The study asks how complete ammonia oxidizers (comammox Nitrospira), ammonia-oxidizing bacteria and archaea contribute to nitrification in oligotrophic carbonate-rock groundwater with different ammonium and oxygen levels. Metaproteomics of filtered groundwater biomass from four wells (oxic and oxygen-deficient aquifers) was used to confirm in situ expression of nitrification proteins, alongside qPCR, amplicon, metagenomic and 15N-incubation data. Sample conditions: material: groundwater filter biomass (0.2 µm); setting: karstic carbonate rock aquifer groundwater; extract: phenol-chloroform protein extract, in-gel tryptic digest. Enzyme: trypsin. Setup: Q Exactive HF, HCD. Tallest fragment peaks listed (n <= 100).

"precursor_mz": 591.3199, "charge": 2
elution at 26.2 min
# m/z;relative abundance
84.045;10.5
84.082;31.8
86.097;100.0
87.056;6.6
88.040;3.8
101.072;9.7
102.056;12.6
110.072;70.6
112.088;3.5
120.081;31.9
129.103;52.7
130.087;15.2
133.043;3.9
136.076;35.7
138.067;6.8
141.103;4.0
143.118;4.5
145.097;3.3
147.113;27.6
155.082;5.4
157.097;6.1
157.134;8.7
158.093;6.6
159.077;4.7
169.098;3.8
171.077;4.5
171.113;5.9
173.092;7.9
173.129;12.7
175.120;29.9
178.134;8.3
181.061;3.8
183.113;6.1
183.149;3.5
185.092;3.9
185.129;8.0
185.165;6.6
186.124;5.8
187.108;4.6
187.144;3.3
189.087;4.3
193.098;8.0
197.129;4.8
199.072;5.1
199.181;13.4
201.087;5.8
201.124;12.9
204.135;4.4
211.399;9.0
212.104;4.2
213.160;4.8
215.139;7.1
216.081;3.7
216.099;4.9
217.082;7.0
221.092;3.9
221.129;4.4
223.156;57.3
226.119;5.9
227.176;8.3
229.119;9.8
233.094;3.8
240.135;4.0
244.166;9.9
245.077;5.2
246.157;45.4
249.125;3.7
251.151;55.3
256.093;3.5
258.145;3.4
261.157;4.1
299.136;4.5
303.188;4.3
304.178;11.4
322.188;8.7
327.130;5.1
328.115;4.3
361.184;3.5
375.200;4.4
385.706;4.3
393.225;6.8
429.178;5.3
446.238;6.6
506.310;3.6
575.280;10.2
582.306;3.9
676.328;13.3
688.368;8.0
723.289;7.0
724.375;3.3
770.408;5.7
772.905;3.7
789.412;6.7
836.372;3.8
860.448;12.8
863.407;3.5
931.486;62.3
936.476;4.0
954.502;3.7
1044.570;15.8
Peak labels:
ion	m/z
y1 +R	175.120
y2 +A	246.157
y3 +D	361.184
y6 +SVE	676.328
y7 +I	789.412
y8 +A	860.448
y9 +A	931.486
y10 +L	1044.570
b2 +HL	251.151
b3 +A	322.188
b4 +A	393.225
b5 +I	506.310
b9	936.476
y1-NH3	158.093
b3-H2O	304.178
a2	223.156
int. LA-CO	157.134
int. SV-H2O	169.098
int. IS-CO	173.129
int. IS-H2O	183.113
int. LA	185.129
int. SV	187.108
int. IS	201.124
int. ED-CO	217.082
int. VE	229.119
int. ED	245.077
E-H2O immonium	84.045
L/I immonium	86.097
D immonium	88.040
E immonium	102.056
H immonium	110.072
R-NH3 immonium	112.088
Matches: {"HLAAISVEDAR": 0.99}
Theoretical neutral mass: 1180.6200 Da
Share of listed intensity explained: 54%
Backbone bonds with an ion: 8 of 10
Precursor neutral mass: 1180.625 Da
Order not fixed by the main ion series: S6-E8